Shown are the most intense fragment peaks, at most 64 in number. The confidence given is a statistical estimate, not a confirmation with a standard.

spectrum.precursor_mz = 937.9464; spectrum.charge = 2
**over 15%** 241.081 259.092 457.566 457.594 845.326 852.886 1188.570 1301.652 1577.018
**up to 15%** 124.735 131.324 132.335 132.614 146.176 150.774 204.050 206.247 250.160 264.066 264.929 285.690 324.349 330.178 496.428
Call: EEESVLGGIVDDAEEGVK, probability 0.60; or something unlisted, probability 0.40
Neutral mass: 1873.878 Da
Peak annotations: [(1188.570, "y12"), (1301.652, "y13"), (259.092, "b2"), (241.081, "b2-H2O")]

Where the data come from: Source species: Arabidopsis thaliana. The sample: strain: Col-0; extract: anti-YFP co-immunoprecipitate. Digested with trypsin. Measured on Q Exactive. Fragment m/z values are singly charged equivalents where a charge could be assigned, and as recorded otherwise.